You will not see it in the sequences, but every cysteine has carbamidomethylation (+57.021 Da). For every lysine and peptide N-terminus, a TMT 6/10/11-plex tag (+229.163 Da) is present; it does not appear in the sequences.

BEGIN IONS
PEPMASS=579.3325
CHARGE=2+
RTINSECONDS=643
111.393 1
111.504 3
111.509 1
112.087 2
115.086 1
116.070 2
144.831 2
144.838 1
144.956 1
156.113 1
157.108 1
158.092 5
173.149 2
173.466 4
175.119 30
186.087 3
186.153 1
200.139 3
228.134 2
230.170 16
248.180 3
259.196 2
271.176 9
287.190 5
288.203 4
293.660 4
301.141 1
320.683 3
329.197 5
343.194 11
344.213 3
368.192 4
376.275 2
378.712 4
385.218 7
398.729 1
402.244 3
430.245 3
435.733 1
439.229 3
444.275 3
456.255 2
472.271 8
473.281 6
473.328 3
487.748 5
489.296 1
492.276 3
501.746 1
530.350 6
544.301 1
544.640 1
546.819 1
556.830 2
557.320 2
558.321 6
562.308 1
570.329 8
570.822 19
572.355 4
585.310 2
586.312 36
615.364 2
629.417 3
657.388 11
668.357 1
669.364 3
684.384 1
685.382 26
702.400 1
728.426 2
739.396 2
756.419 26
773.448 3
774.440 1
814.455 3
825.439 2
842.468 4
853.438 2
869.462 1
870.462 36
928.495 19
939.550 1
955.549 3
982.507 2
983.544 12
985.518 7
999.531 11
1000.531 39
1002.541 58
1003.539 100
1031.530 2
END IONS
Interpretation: GGQNVANLR
Confidence: 99%
Other candidates: -
Modified residues: only the fixed ones | Error: -1.0 ppm | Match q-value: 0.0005 | Source protein: K Homology domain-containing protein (CTHT_0025510, G0S5Z9) | Taxon: Chaetomium thermophilum | Order not fixed by the main ion series: none
Annotated peaks: 112.087 is Imm-R-17, 157.108 is y1-18, 158.092 is y1-17, 175.119 is y1, 230.170 is intact tag, 259.196 is a1, 271.176 is y2-17, 287.190 is b1, 288.203 is y2, 344.213 is b2, 385.218 is y3-17, 402.244 is y3, 444.275 is a3, 456.255 is y4-17, 472.271 is b3, 473.281 is y4, 558.321 is a4, 570.329 is parent-18^2+, 570.822 is parent-17^2+, 572.355 is y5, 586.312 is b4, 657.388 is a5, 668.357 is b5-17, 669.364 is y6-17, 685.382 is b5, 728.426 is a6, 739.396 is b6-17, 756.419 is b6, 814.455 is y7, 842.468 is a7, 853.438 is b7-17, 870.462 is b7, 955.549 is a8, 983.544 is b8

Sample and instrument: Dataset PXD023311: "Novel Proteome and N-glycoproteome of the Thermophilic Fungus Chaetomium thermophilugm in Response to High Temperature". The sample comes from Thermochaetoides thermophila. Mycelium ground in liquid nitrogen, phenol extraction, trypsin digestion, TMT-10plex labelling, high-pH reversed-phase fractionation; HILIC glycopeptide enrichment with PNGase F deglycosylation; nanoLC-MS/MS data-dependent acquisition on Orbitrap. Sample conditions: strain: CGMCC 3.17990; material: mycelium; medium: CCM medium; time: 3 days growth; temperature: 30, 50 and 55 °C mixed in one TMT set; fraction: 11. The proteins had been digested by trypsin. These are HCD spectra acquired on Q Exactive Plus.